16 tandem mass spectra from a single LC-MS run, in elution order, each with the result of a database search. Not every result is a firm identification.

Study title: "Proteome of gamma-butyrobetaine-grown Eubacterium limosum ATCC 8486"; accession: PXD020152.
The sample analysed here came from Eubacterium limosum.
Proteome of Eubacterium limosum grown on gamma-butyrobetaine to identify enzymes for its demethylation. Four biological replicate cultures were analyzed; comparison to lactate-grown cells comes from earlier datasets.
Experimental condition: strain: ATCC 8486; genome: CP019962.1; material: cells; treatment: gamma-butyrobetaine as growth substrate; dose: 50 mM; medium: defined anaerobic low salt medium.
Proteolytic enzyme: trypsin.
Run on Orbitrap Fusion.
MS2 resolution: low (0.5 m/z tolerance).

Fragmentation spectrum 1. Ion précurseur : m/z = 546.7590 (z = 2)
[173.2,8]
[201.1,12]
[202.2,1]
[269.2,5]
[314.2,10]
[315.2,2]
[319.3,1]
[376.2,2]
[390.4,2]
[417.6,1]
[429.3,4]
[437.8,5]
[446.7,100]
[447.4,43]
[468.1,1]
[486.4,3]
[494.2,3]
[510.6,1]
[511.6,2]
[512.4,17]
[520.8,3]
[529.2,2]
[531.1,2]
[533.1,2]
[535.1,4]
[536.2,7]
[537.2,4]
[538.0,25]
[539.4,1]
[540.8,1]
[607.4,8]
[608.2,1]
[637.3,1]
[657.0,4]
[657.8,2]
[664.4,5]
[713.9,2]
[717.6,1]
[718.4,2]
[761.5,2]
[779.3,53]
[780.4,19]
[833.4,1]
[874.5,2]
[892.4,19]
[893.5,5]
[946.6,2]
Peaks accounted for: 376.2: y4, 536.2: y5, 607.4: y6, 664.4: y7, 779.3: y8, 892.4: y9, 446.7: y9++, 201.1: b2, 314.2: b3, 429.3: b4, 486.4: b5, 874.5: y9-H2O, 437.8: y9-H2O++, 173.2: a2, 538.0: precursor-H2O++, 608.2: y6 isotope, 780.4: y8 isotope, 893.5: y9 isotope
Interpretation: SLLN(deam)GAC(cam)GGSR - 0.99
Elemental formula: C42H73N15O17S
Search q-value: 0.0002
Stretches of unproven order: S1-L2, G8-R11

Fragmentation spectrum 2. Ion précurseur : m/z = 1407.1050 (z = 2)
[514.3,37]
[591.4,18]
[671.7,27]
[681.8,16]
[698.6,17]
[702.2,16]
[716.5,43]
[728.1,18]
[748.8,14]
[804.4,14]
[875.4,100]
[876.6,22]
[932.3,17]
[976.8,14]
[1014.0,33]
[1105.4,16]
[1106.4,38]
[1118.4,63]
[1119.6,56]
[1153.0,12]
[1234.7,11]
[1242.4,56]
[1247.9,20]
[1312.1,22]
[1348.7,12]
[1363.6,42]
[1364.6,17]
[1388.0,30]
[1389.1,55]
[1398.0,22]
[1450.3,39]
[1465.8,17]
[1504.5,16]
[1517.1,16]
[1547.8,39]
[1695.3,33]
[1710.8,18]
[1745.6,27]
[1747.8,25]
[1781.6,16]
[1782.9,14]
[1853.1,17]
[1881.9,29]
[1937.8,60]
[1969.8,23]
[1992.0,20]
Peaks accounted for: 716.5: y6, 932.3: y8, 1118.4: y10, 1247.9: y11, 1348.7: y12, 1937.8: y17, 875.4: b7, 1105.4: b9, 1234.7: b10, 1363.6: b11, 1781.6: b15, 1547.8: b13-H2O, 876.6: b7 isotope, 1119.6: y10 isotope, 1364.6: b11 isotope
Interpretation: REETEDDTEEETTESVSEPETIEK at M+1 - 0.90
Elemental formula: C112H178N28O56
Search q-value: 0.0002
Stretches of unproven order: R1-D7, T8-E9, S17-E18, P19-K24

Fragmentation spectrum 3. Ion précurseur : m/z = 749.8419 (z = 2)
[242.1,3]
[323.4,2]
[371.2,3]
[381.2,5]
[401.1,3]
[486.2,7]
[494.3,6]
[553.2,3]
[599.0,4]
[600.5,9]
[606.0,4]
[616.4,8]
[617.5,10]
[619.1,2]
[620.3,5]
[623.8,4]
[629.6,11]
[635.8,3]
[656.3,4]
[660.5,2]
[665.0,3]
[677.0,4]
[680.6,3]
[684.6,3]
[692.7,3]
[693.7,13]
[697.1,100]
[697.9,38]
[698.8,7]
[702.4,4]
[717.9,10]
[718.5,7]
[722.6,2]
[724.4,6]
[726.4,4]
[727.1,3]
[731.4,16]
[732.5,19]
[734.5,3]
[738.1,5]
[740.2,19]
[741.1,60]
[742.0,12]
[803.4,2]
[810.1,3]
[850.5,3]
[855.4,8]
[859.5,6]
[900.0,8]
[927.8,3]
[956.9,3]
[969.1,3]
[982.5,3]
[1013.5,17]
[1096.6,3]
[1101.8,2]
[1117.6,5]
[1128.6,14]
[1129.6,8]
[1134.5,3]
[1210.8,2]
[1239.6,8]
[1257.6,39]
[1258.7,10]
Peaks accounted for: 381.2: y3, 494.3: y4, 724.4: y6, 855.4: y7, 1013.5: y9, 1128.6: y10, 1257.6: y11, 629.6: y11++, 693.7: y12++, 242.1: b2, 371.2: b3, 486.2: b4, 1239.6: y11-H2O, 616.4: a6, 741.1: precursor-H2O++, 1129.6: y10 isotope, 1258.7: y11 isotope
Interpretation: LQEN(deam)GTMTEISM(ox)K - 0.95
Elemental formula: C60H103N15O25S2
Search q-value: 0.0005
Stretches of unproven order: G5-T6, T8-E9, S11-K13

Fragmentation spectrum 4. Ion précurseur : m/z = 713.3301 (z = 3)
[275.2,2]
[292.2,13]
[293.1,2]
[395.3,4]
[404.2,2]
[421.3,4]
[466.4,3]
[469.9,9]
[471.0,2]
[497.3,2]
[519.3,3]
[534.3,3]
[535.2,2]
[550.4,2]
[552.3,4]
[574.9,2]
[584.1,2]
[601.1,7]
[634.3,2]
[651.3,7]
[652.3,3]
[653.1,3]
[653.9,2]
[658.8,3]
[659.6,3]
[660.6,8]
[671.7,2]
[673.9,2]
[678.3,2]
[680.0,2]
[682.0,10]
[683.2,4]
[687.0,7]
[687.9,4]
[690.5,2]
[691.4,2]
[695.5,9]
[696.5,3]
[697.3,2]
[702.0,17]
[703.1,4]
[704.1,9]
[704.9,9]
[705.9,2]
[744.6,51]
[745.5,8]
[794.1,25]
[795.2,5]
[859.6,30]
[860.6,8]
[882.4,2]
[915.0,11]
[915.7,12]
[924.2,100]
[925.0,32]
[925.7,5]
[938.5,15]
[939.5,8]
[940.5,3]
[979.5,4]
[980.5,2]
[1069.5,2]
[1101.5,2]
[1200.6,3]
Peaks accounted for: 519.3: y9++, 687.0: y12++, 744.6: y13++, 794.1: y14++, 859.6: y15++, 924.2: y16++, 292.2: b2, 552.3: b4, 651.3: b5, 1101.5: b9, 915.0: y16-H2O++, 404.2: b3-NH3, 534.3: b4-H2O, 634.3: b5-NH3, 469.9: y8++ or b8++, 938.5: y8 or b8, 652.3: b5 isotope
Interpretation: YQEMVN(deam)GDYVPSHEVIEK - 0.90
Elemental formula: C94H140N22O33S
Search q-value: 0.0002
Stretches of unproven order: Y1-Q2, G7-Y9, V10-K18

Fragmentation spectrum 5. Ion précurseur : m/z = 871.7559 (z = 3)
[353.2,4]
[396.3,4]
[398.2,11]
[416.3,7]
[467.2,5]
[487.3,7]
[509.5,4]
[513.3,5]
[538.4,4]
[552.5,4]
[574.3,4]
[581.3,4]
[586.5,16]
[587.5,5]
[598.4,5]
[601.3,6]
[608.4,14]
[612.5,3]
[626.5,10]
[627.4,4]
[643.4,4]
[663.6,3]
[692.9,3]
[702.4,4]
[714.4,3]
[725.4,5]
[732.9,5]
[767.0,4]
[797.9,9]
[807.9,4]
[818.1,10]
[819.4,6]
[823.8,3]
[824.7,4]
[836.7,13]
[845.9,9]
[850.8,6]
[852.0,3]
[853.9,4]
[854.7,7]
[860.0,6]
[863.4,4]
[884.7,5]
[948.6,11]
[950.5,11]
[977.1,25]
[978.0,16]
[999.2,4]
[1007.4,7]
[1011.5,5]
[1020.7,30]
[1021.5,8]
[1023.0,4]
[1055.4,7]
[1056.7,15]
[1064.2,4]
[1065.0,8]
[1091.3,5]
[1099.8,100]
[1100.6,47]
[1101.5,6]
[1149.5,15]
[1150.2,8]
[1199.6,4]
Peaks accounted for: 487.3: y4, 601.3: y5, 714.4: y6, 797.9: y15++, 854.7: y16++, 948.6: y18++, 977.1: y19++, 1020.7: y20++, 1099.8: y22++, 1149.5: y23++, 416.3: b5, 574.3: b7, 807.9: b18++, 950.5: b21++, 1064.2: b23++, 398.2: b5-H2O, 643.4: b8-H2O, 845.9: y16-NH3++ or y16-H2O++
Interpretation: SGATVSASGSTLMVHGGNN(deam)GLLNPDQK - 0.95
Elemental formula: C107H177N33O41S
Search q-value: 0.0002
Stretches of unproven order: S1-T4, S6-A7, S10-T11, M13-N18, N19-L21, P24-K27

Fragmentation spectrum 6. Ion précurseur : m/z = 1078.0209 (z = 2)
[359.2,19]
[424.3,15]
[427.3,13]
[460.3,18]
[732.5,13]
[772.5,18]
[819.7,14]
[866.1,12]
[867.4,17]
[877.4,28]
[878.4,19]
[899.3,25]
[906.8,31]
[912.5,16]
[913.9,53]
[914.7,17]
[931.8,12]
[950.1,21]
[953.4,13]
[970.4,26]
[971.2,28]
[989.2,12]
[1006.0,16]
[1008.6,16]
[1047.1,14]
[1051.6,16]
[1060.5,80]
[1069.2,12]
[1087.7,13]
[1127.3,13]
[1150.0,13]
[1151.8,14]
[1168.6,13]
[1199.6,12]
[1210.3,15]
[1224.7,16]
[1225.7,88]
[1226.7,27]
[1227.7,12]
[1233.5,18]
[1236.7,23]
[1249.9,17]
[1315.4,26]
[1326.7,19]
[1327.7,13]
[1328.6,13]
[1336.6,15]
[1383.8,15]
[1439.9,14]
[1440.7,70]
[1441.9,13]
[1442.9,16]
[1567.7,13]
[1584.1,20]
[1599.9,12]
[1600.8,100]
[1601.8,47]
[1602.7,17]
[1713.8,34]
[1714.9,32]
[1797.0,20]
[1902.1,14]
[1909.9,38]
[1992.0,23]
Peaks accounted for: none
Interpretation: no reliable match

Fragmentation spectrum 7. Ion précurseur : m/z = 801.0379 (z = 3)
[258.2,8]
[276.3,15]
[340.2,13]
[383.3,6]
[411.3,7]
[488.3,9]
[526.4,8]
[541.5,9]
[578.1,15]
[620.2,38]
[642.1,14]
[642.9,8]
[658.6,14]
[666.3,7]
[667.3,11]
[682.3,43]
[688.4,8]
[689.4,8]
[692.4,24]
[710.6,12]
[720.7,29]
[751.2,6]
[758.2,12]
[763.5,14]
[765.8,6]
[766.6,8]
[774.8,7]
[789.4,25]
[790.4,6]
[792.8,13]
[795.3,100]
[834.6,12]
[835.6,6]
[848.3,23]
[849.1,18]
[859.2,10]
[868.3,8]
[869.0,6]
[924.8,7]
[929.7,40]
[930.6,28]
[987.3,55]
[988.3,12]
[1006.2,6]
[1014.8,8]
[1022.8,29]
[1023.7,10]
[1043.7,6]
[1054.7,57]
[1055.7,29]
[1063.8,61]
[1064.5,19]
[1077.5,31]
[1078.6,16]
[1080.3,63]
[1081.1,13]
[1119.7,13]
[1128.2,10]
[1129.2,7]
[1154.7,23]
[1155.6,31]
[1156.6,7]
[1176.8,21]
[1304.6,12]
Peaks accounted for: 276.3: y2, 667.3: y5, 1155.6: y9, 578.1: y9++, 642.1: y10++, 774.8: y12++, 848.3: y13++, 929.7: y14++, 620.2: y14+++, 987.3: y15++, 658.6: y15+++, 1022.8: y16++, 682.3: y16+++, 1080.3: y17++, 720.7: y17+++, 758.2: y18+++, 868.3: b14++, 1006.2: b16++, 1063.8: b17++, 1128.2: b18++, 258.2: y2-H2O, 765.8: y12-H2O++, 340.2: b3-H2O, 411.3: b4-H2O, 688.4: b6-H2O, 689.4: b6-NH3, 1054.7: b17-H2O++, 795.3: precursor-H2O+++, 1156.6: y9 isotope
Interpretation: ELDANYFQHKPYLDEFN(deam)EK - 0.65 or ELDANYFQ(deam)HKPYLDEFNEK - 0.25

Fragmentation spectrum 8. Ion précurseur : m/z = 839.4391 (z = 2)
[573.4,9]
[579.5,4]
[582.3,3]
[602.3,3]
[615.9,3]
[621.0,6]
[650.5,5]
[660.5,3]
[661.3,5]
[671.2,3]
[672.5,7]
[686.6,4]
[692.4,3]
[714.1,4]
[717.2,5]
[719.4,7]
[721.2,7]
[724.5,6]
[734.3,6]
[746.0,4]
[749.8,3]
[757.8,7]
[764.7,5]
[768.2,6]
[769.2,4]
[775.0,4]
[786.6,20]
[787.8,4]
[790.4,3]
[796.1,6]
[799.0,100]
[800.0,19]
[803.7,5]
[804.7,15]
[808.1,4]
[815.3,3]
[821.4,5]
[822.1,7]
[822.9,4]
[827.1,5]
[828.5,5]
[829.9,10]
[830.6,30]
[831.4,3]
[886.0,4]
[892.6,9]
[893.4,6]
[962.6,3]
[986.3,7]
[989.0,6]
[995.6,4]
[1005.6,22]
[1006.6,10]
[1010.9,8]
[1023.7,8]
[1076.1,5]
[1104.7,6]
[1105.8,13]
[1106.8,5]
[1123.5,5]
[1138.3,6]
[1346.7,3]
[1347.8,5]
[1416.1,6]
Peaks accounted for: 579.5: y5, 650.5: y6, 1105.8: y11, 1346.7: y13, 573.4: b5, 672.5: b6, 1347.8: b13, 830.6: precursor-H2O++, 1106.8: y11 isotope
Interpretation: TETQIVIN(deam)GAAFTSPK - 0.85 or TETQ(deam)IVINGAAFTSPK - 0.10
Elemental formula: C74H120N18O26
Stretches of unproven order: T1-T3, Q4-I5, I7-A10, F12-T13, S14-K16

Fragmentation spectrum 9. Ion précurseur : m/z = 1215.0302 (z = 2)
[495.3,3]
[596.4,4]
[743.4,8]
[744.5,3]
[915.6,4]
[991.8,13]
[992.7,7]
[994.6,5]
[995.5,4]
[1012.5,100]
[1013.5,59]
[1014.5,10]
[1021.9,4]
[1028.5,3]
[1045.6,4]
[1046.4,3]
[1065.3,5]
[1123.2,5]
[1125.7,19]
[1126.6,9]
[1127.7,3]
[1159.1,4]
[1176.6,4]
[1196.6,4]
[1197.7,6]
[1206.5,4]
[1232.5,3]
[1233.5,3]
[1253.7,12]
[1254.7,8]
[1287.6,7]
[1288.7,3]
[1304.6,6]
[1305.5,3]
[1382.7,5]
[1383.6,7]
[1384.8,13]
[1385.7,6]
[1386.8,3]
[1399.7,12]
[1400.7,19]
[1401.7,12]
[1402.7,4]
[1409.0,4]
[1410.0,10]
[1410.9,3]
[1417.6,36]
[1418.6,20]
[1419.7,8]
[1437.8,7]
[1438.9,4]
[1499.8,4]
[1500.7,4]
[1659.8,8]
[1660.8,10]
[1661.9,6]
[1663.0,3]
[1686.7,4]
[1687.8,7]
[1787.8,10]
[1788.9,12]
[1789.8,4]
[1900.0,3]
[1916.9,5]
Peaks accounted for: 596.4: y5, 743.4: y6, 915.6: y8, 1012.5: y9, 1125.7: y10, 1196.6: y11, 1253.7: y12, 1384.8: y13, 1499.8: y14, 1659.8: y15, 1787.8: y17, 1045.6: b10, 1176.6: b11, 1233.5: b12, 1304.6: b13, 1417.6: b14, 1686.7: b17, 994.6: y9-H2O, 1028.5: b10-NH3, 1287.6: b13-NH3, 1399.7: b14-H2O, 1400.7: b14-NH3, 744.5: y6 isotope, 1013.5: y9 isotope, 1046.4: b10 isotope, 1126.6: y10 isotope, 1254.7: y12 isotope, 1288.7: b13-NH3 isotope, 1305.5: b13 isotope, 1385.7: y13 isotope, 1401.7: b14-NH3 isotope, 1418.6: b14 isotope, 1500.7: y14 isotope, 1660.8: y15 isotope, 1788.9: y17 isotope
Interpretation: GQNNVQ(deam)GAC(cam)DMGALPGDFTGYQK - 0.45 or GQNN(deam)VQGAC(cam)DMGALPGDFTGYQK - 0.25 or GQN(deam)NVQGAC(cam)DMGALPGDFTGYQK - 0.15 or GQ(deam)NNVQGAC(cam)DMGALPGDFTGYQK - 0.05

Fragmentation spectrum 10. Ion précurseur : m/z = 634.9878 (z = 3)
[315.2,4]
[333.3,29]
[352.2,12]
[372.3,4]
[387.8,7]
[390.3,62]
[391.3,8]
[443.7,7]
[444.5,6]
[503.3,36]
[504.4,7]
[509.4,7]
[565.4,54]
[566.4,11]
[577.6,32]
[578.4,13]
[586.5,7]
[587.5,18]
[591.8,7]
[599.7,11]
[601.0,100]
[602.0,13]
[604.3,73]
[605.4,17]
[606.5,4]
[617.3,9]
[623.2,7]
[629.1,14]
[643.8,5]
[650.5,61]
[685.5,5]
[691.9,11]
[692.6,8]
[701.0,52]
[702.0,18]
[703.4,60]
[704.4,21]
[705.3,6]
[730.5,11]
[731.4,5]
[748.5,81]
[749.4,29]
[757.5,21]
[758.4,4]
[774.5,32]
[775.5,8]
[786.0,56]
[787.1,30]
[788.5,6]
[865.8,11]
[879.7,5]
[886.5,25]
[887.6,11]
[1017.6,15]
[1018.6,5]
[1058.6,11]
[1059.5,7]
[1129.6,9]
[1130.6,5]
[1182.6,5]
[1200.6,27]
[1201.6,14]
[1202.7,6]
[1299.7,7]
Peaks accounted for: 333.3: y3, 390.3: y4, 503.3: y5, 604.3: y6, 703.4: y7, 352.2: y7++, 774.5: y8, 387.8: y8++, 1017.6: y11, 509.4: y11++, 587.5: y13++, 643.8: y14++, 617.3: b5, 730.5: b6, 886.5: b8, 1058.6: b10, 1129.6: b11, 565.4: b11++, 1200.6: b12, 601.0: b12++, 1299.7: b13, 650.5: b13++, 701.0: b14++, 757.5: b15++, 786.0: b16++, 315.2: y3-H2O, 372.3: y4-H2O, 685.5: y7-H2O, 1182.6: b12-H2O, 591.8: b12-H2O++, 691.9: b14-H2O++, 748.5: b15-H2O++, 629.1: precursor-H2O+++, 391.3: y4 isotope, 504.4: y5 isotope, 605.4: y6 isotope, 704.4: y7 isotope, 731.4: b6 isotope, 775.5: y8 isotope, 887.6: b8 isotope, 1018.6: y11 isotope, 1059.5: b10 isotope, 1130.6: b11 isotope, 1201.6: b12 isotope
Interpretation: IN(deam)EC(cam)VIGVGDAAVTLGGEK - 0.95
Elemental formula: C80H135N21O30S
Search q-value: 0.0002
Stretches of unproven order: I1-V5, G7-V8, G9-D10, G17-K19

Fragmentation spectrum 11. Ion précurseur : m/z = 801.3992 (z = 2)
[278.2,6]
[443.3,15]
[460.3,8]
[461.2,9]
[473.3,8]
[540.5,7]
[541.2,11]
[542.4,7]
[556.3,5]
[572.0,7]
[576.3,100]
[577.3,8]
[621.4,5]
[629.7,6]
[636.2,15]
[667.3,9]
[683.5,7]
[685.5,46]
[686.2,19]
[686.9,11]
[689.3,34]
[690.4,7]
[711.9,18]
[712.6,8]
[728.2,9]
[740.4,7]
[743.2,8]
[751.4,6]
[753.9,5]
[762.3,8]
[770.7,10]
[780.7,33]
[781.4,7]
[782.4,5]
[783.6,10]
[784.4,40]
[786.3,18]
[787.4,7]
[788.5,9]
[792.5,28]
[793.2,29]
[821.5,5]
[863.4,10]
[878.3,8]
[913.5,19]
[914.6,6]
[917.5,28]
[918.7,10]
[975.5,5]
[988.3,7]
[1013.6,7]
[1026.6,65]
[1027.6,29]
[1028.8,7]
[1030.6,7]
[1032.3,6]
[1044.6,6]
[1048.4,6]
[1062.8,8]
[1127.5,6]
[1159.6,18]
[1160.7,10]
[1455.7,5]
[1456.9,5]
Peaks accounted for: 461.2: y4, 576.3: y5, 689.3: y6, 917.5: y8, 1030.6: y9, 1159.6: y10, 443.3: b4, 685.5: b6, 913.5: b8, 1026.6: b9, 1455.7: b13, 1013.6: y9-NH3, 667.3: b6-H2O, 781.4: b7-NH3, 792.5: precursor-H2O++, 793.2: precursor-NH3++, 577.3: y5 isotope, 690.4: y6 isotope, 914.6: b8 isotope, 918.7: y8 isotope, 1027.6: b9 isotope, 1160.7: y10 isotope
Interpretation: DDIVELIDIN(deam)GQEK - 0.95
Elemental formula: C68H112N16O28
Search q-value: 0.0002
Stretches of unproven order: D1-V4, I7-D8, G11-E13

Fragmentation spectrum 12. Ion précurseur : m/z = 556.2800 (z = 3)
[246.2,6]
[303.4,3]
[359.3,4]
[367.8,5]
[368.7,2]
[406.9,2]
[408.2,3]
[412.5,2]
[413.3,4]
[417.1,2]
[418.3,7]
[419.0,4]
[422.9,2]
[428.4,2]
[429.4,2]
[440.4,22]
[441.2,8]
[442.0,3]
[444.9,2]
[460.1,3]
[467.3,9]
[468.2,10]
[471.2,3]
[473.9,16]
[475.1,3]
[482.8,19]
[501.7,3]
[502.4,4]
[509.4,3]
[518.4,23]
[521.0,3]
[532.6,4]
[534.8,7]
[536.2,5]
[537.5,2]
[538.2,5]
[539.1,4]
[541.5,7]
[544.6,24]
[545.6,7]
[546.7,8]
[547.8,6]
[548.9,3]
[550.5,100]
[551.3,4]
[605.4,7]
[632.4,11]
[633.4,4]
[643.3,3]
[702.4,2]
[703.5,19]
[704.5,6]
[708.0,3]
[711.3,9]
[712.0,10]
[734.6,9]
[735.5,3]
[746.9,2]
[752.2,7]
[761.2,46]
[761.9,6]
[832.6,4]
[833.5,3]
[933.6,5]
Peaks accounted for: 246.2: y2, 359.3: y3, 632.4: y5, 703.5: y6, 832.6: y7, 933.6: y8, 467.3: y8++, 605.4: b4, 367.8: b5++, 418.3: b6++, 482.8: b7++, 518.4: b8++, 711.3: b11++, 761.2: b12++, 473.9: b7-H2O++, 550.5: precursor-H2O+++, 633.4: y5 isotope, 704.5: y6 isotope
Interpretation: RFN(deam)WETEASWLVK - 0.95
Elemental formula: C78H111N19O22
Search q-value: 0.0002
Stretches of unproven order: R1-W4, S9-W10

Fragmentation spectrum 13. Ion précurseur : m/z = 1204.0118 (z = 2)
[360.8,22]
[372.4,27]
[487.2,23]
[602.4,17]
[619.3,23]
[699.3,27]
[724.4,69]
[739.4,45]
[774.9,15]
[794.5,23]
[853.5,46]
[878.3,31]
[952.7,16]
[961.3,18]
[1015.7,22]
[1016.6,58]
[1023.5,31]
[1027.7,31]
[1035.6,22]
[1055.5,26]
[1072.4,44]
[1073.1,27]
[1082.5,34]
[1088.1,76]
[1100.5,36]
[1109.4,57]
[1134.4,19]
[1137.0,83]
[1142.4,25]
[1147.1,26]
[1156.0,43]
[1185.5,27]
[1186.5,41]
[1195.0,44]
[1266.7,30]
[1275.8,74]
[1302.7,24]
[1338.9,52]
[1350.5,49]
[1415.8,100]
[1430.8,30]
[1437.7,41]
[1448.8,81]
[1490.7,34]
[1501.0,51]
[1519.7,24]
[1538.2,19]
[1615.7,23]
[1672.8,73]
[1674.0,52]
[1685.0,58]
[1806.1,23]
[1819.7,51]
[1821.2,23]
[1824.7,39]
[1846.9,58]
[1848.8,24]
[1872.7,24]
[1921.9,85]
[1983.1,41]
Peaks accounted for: 724.4: y6, 853.5: y7, 952.7: y8, 1023.5: y9, 1266.7: y11, 1615.7: y14, 1672.8: y15, 1819.7: y16, 1082.5: y19++, 372.4: b4, 487.2: b5, 1846.9: b17, 1437.7: b14-H2O, 961.3: b10-NH3 or y17++, 1195.0: precursor-H2O++, 1674.0: y15 isotope
Interpretation: DGAQDTFGDAYDQAVEYGEN(deam)LK - 0.95
Elemental formula: C103H147N25O42
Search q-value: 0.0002
Stretches of unproven order: D1-A3, D9-Y11, D12-Q13, G18-K22

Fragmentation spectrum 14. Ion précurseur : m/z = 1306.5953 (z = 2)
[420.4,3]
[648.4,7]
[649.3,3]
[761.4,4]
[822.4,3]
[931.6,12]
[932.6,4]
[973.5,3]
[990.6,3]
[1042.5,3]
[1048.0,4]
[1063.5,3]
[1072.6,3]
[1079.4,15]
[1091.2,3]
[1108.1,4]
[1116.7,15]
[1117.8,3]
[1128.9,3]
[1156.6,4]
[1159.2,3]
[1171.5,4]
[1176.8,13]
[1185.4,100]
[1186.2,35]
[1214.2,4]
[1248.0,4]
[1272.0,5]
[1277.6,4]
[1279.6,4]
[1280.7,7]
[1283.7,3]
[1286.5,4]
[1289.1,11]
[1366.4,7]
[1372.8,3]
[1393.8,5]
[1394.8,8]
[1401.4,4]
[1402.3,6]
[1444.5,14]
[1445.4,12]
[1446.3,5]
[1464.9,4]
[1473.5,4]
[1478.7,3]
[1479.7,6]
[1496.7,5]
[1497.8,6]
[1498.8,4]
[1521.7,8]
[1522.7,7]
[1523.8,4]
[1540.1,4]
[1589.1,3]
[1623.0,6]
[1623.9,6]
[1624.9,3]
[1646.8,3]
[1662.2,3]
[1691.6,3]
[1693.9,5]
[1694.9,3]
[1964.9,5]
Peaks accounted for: 420.4: y3, 931.6: y8, 1116.7: y10, 1279.6: y11, 1393.8: y12, 1464.9: y13, 1521.7: y14, 1623.0: y15, 1693.9: y16, 1079.4: y20++, 1185.4: y22++, 990.6: b9, 1496.7: b14, 1964.9: b19, 1042.5: y9-NH3, 973.5: b9-NH3, 1478.7: b14-H2O, 1479.7: b14-NH3, 1063.5: a10, 932.6: y8 isotope, 1117.8: y10 isotope, 1522.7: y14 isotope, 1623.9: y15 isotope, 1694.9: y16 isotope
Interpretation: ENPN(deam)GYGWATGANYGQGIIDIMNR - 0.95
Elemental formula: C113H166N32O38S
Stretches of unproven order: E1-N2, P3-N4, G5-W8, G15-Q16, G17-I19, D20-I21, M22-R24

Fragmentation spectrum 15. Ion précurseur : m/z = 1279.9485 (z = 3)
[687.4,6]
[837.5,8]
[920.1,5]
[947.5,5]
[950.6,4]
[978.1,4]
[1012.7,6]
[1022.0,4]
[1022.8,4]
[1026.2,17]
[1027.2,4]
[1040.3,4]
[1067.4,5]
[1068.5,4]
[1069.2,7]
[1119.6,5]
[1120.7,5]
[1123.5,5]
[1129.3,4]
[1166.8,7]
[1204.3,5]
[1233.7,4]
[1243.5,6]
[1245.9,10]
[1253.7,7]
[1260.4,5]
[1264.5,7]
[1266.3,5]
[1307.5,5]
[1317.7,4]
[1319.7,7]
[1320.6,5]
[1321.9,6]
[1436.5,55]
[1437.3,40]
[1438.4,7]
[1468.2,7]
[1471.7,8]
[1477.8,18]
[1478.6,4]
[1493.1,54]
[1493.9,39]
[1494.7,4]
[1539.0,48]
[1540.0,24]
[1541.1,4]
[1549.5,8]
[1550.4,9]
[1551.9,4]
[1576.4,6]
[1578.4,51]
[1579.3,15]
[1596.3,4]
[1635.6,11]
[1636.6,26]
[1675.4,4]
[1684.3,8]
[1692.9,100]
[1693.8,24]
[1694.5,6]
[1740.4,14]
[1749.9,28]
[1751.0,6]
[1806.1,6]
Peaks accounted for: 947.5: y8, 1119.6: y10, 1319.7: y12, 1436.5: y25++, 1493.1: y26++, 1549.5: y27++, 1635.6: y29++, 1260.4: b22++, 837.5: b8-NH3, 1320.6: y12 isotope
Interpretation: NNLINN(deam)GILPMVFENEADYDKISLGDDLMIDNAR - 0.35 or NNLINNGILPMVFEN(deam)EADYDKISLGDDLMIDNAR - 0.15 or NNLINNGILPMVFENEADYDKISLGDDLMIDN(deam)AR - 0.10

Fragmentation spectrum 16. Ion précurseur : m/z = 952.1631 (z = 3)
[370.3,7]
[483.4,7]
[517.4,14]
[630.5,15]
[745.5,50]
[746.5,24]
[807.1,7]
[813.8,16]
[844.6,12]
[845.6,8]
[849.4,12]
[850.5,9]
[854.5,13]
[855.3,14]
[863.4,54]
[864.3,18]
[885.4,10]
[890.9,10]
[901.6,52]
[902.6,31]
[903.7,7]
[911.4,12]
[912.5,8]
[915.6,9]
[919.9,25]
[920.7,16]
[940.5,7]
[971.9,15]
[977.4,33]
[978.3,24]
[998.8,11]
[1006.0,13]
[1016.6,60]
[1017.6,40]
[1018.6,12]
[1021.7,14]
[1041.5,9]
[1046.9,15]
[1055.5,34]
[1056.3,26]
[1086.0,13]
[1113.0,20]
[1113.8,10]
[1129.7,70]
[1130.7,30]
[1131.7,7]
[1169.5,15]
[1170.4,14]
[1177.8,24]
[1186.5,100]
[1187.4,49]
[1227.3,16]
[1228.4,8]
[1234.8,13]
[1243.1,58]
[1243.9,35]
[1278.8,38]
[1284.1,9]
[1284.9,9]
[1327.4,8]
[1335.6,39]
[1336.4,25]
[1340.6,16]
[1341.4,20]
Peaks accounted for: none
Interpretation: no confident match